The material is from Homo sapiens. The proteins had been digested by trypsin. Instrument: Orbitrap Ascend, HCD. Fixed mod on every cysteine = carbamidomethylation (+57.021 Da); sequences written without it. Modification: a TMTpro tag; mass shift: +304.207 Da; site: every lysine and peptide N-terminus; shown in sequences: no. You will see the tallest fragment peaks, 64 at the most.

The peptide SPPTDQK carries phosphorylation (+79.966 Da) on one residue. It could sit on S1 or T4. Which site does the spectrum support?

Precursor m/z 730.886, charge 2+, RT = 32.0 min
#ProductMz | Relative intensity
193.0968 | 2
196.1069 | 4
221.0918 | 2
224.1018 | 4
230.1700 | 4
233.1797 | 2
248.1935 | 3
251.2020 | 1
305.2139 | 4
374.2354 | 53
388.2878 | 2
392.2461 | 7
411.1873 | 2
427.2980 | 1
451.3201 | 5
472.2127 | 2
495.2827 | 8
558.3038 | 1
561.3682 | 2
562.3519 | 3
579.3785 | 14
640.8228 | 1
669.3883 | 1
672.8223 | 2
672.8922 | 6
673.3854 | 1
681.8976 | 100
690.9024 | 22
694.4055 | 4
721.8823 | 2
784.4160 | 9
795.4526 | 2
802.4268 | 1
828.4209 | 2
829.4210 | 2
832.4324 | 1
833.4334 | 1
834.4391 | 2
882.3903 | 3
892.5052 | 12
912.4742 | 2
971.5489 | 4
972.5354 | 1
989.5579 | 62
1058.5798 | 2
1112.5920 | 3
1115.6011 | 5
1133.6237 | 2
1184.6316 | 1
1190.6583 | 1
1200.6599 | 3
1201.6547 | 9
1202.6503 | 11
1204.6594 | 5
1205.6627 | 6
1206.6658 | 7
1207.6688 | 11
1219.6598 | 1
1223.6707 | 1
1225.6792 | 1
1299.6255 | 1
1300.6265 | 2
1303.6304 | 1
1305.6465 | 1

The site that agrees with y6++ at 495.2827, y5 at 892.5052 and y6 at 989.5579 is S1 and not T4. S1 is the modified position, so the peptide reads S(ph)PPTDQK.

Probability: 0.99
Explained peaks: y1 451.3201 | y2 579.3785 | y3 694.4055 | y4 795.4526 | y5 892.5052 | y6 989.5579 | y6++ 495.2827 | b1 472.2127 | b5 882.3903 | y2-H2O 561.3682 | y2-NH3 562.3519 | y6-H2O 971.5489 | y6-NH3 972.5354 | b4-H3PO4 669.3883 | b5-H3PO4 784.4160 | b6-H3PO4 912.4742 | precursor-H3PO4++ 681.8976 | precursor-H2O++ 721.8823 | int(PPTD) 411.1873 | whole tag 305.2139